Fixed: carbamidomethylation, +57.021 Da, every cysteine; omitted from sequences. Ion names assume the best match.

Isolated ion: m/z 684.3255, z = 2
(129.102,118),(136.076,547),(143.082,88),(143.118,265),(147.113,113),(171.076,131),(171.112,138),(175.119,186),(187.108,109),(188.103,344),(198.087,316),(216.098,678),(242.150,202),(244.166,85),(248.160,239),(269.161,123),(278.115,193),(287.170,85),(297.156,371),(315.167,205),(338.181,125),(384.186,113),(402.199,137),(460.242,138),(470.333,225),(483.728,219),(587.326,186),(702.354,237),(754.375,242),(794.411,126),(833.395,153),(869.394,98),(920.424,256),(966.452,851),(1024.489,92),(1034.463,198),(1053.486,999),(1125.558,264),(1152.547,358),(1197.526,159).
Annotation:
175.119,y1
338.181,y2
754.375,y6
869.394,y7
966.452,y8
483.728,y8^2
1053.486,y9
1152.547,y10
216.098,b2
315.167,b3
402.199,b4
198.087,b2-18
297.156,b3-18
384.186,b4-18
188.103,a2
287.170,a3
187.108,int VS
136.076,imm(Y)
First choice: NTVSPDSSLEYR
ID confidence: almost certain
Close rivals: none
Chemical formula: C57H90N16O23; Calculated monoisotopic mass: 1366.6365 Da; Matched intensity: 62%; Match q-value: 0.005; Organism: Psylliodes chrysocephalus; Residues the ladder does not order: N1-T2, S7-E10

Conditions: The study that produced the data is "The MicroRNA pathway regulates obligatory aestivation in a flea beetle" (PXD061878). The specimen is from Psylliodes chrysocephalus. Experimental condition: material: whole body, adult females (pool of 4). The enzyme used for digestion was trypsin. Mass spectrometer Q Exactive, fragmentation HCD.